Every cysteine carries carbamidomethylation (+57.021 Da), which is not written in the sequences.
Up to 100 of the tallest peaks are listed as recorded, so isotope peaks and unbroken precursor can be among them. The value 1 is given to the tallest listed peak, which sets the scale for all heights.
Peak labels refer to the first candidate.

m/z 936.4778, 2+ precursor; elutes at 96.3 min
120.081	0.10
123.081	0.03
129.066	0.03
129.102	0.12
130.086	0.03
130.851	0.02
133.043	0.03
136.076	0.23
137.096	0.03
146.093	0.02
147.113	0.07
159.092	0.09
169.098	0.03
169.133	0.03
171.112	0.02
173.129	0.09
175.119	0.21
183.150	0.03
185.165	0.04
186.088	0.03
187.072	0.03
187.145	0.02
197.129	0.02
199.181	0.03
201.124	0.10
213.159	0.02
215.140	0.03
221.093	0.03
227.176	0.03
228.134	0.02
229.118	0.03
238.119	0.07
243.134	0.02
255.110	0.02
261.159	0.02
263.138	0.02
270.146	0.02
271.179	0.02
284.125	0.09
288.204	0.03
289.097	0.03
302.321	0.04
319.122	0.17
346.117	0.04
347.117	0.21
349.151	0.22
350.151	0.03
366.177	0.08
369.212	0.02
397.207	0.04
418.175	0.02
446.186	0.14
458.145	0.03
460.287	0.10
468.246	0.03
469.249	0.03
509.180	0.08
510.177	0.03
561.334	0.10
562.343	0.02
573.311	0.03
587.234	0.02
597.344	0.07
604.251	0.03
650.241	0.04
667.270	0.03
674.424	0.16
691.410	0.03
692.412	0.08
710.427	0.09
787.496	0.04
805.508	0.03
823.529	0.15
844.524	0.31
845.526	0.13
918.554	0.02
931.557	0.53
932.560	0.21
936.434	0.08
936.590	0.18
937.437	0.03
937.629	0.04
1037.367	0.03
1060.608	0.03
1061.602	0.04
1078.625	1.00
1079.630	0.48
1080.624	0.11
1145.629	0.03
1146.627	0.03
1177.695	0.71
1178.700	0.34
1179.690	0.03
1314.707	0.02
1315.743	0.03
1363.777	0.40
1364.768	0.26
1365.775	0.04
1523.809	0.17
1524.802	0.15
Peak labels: y1 +R at 175.119, y2 +L at 288.204, y4 +TA at 460.287, y5 +T at 561.334, y6 +L at 674.424, y7 +I at 787.496, y8 +G at 844.524, y9 +S at 931.557, y10 +F at 1078.625, y11 +V at 1177.695, y12 +W at 1363.777, y13 +C at 1523.809, b2 +YG at 221.093, b3 +Q at 349.151, b4 +C at 509.180, y2-NH3 at 271.179, y10-H2O at 1060.608, y10-NH3 at 1061.602, internal GI at 171.112, internal GQ at 186.088, internal LT-CO at 187.145, internal LT-H2O at 197.129, internal IL-CO at 199.181, internal LT at 215.140, internal IL at 227.176, internal QC at 289.097, internal CW-CO at 319.122, internal GQC at 346.117, internal CW at 347.117, internal CWV at 446.186, imm. F at 120.081, imm. C(cam) at 133.043, imm. Y at 136.076, imm. W at 159.092, b3 13C at 350.151, y8 13C at 845.526, y9 13C at 932.560, y10 13C at 1079.630, y10 13C2 at 1080.624, y11 13C at 1178.700, y13 13C at 1524.802
Matches:
#1 YGQCWVFSGILTTALR (confident, 99%)
Molecular formula: C86H130N22O23S | Calculated mass: 1870.9400 Da | Share of listed intensity explained: 71% | Bonds covered: 13 of 15 | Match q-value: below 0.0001 | Organism: Mus musculus

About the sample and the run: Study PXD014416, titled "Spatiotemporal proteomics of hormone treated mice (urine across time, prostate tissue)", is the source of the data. The specimen is from Mus musculus. Sample details: material: prostate; treatment: untreated; time: 8 weeks. The proteins underwent trypsin digestion. The spectra come from Q Exactive, and fragmentation was by HCD.